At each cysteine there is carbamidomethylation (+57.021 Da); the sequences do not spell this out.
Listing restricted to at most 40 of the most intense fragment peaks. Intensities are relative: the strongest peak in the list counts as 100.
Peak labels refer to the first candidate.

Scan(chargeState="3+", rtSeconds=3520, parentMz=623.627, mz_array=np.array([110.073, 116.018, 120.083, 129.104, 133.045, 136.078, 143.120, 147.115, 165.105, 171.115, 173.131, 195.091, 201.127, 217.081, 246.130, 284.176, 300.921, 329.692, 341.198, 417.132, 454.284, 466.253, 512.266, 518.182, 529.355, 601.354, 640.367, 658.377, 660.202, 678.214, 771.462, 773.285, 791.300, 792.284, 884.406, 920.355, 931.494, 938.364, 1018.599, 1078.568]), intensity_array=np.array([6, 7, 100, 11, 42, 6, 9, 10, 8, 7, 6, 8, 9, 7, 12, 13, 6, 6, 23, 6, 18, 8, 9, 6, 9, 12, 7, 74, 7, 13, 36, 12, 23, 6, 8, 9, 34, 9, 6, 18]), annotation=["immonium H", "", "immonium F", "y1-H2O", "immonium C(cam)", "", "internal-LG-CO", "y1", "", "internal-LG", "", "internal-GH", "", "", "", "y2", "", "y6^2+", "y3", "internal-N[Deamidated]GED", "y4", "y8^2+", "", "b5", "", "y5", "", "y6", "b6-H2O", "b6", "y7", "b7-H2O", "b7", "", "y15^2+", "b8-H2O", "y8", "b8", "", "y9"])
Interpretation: TN[Deamidated]GEDCLFCLGFLGHK, probability 0.98
PTMs: deamidation on N2 | Calculated monoisotopic mass: 1867.8233 Da | Taxon: Brochothrix thermosphacta | Neutral mass: 1867.859 Da | Order not shown by the fragments: N2-D5

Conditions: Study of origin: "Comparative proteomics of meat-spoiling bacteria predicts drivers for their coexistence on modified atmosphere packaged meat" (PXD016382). Sample details: material: bacterial cells; medium: meat simulation medium; time: exponential growth phase. Digestion enzyme: trypsin. Instrument: Q Exactive HF-X (fragmentation by HCD).